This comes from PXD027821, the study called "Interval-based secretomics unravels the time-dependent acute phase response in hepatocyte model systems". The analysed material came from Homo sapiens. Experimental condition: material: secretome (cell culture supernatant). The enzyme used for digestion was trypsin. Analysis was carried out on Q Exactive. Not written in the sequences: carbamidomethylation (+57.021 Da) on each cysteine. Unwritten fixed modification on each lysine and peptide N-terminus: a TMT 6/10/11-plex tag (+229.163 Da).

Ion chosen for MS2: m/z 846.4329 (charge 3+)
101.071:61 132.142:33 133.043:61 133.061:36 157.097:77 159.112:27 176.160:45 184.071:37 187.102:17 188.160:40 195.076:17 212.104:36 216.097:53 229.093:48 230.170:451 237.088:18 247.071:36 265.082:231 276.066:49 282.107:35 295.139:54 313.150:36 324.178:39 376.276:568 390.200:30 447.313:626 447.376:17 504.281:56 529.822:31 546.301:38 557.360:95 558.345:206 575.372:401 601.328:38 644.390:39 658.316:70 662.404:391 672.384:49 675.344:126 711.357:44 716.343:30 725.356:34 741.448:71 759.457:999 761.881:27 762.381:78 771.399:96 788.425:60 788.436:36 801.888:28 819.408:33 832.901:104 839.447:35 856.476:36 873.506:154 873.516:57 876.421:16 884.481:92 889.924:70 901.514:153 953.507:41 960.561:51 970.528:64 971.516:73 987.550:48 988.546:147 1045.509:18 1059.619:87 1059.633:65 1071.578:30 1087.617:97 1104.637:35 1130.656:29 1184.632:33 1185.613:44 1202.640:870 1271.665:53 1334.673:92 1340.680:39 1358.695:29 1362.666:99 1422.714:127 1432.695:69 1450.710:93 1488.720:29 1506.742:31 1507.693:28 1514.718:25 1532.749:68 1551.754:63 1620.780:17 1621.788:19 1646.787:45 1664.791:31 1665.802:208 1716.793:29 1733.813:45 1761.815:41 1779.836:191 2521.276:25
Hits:
- CREILSVDCSTNNPSQAK, 0.99
PTMs: only the fixed ones
Precursor error: -0.4 ppm
Bonds covered: 17 of 17
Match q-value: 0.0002
Explained peaks: 759.457: y5 | 1202.640: b8 | 447.313: y2 | 376.276: y1 | 230.170: cleaved tag | 575.372: y3 | 662.404: y4 | 558.345: y3-NH3 | 873.506: y6 | 901.514: b5 | 988.546: b6 | 675.344: b3 | 832.901: b12²⁺ | 1362.666: b9 | 1087.617: b7 | 771.399: b4-NH3 | 557.360: y3-H2O | 1334.673: a9 | 884.481: b5-NH3 | 1059.619: a7 | 971.516: b6-NH3 | 741.448: y5-H2O | 889.924: b13²⁺ | 658.316: b3-NH3 | 1532.749: b11-H2O | 970.528: b6-H2O | 101.071: imm. Q | 133.043: imm. C(cam) | 788.425: b4 | 873.516: a5 | 295.139: int. PSQ-H2O | 216.097: int. TN | 276.066: int. DC | 229.093: int. NN | 987.550: y7 | 1646.787: b12-H2O | 1185.613: b8-NH3 | 1761.815: b13-NH3 | 644.390: y4-H2O | 546.301: b2 | 212.104: int. NP | 856.476: y6-NH3 | 313.150: int. PSQ | 725.356: b10²⁺ | 1184.632: b8-H2O | 1664.791: b12 | 390.200: b1 | 716.343: b10-H2O²⁺